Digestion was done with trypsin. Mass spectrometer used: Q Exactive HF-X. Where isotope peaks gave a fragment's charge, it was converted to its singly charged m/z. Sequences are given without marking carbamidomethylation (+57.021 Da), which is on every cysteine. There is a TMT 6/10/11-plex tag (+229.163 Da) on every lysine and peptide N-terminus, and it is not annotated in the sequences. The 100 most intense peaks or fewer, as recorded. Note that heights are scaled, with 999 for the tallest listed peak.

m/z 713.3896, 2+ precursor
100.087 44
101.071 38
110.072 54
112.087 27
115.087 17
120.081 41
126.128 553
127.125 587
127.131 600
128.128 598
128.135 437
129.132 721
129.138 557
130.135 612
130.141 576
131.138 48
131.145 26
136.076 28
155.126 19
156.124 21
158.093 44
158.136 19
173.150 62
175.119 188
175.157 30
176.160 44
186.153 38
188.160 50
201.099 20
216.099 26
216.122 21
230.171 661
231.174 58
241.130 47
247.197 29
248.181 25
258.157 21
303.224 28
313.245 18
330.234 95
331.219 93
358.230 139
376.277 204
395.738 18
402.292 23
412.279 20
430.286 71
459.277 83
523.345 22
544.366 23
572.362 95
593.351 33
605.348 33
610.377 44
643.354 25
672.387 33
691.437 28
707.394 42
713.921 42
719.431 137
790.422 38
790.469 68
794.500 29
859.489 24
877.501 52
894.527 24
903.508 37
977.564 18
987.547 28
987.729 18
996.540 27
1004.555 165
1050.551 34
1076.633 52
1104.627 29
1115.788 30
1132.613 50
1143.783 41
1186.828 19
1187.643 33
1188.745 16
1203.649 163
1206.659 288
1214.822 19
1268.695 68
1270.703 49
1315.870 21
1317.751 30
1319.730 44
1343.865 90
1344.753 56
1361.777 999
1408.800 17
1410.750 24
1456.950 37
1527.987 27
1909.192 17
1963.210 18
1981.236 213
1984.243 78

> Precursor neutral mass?
Subtract 1.00728 from the m/z and multiply the result by 2: 1424.765 Da.

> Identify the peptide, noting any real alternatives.
QTLFASQVM(+15.99)R, probability 0.99

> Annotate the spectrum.
175.119 → y(1)
358.230 → b(1)
459.277 → b(2)
572.362 → b(3)
719.431 → b(4)
790.469 → b(5)
877.501 → b(6)
1104.627 → b(8)
158.093 → y(1)-NH3
258.157 → y(2)-CH4SO
643.354 → y(6)-CH4SO
790.422 → y(7)-CH4SO
903.508 → y(8)-CH4SO
1004.555 → y(9)-CH4SO
1050.551 → y(9)-H2O
859.489 → b(6)-H2O
987.547 → b(7)-H2O
330.234 → a(1)
544.366 → a(3)
691.437 → a(4)
1076.633 → a(8)
101.071 → imm. Q
112.087 → imm. R-NH3
120.081 → imm. F
230.171 → intact tag
126.128 → tag reporter
127.125 → tag reporter
127.131 → tag reporter
128.128 → tag reporter
128.135 → tag reporter
129.132 → tag reporter
129.138 → tag reporter
130.135 → tag reporter
130.141 → tag reporter
131.138 → tag reporter
131.145 → tag reporter
231.174 → intact tag isotope